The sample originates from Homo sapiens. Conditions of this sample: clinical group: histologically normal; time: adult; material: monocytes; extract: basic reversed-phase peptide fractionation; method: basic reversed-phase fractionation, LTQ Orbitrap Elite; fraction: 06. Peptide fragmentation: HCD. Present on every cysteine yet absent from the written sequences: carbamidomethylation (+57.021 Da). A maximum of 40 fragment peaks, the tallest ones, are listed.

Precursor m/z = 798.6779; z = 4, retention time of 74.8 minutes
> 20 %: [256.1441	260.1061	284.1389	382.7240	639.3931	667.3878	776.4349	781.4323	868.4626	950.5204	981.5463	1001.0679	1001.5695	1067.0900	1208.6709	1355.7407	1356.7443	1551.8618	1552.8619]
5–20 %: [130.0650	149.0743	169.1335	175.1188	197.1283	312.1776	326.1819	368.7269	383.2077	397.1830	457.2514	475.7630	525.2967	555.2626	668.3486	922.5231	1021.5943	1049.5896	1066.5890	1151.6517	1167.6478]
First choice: SNRVPIPWVSGTSASTPVFGGILSLINEHR [99%]
Calculated monoisotopic mass: 3190.6887 Da | Intensity explained: 76% | Cleavages seen: 16 of 29 | Source protein: Tripeptidyl-peptidase 1 (TPP1, O14773) | Protein positions: 463-492 | Protein's organism: Homo sapiens | Order not shown by the fragments: S1-V4, P5-I6, S10-T16, P17-V18, G21-I22, N27-E28
Annotated peaks: b(6) 667.39, y(8) 981.55, y(7) 868.46, b(8) 950.52, y(11) 1208.67, int PW 284.14, y(14) isotope 1552.86, y(14) 1551.86, a(6) 639.39, y(12) isotope 1356.74, b(7)^2+ 382.72, y(12) 1355.74, y(14)^2+ 776.43, int PW-CO 256.14, y(6) 781.43, b(9) 1049.59, y(2) 312.18, a(8) 922.52, y(4) 555.26, y(10) 1151.65, y(1) 175.12, int VP-CO 169.13, b(8)^2+ 475.76, int VP 197.13, a(9) 1021.59, b(4) 457.25, y(5) 668.35, b(9)^2+ 525.30, int PWV 383.21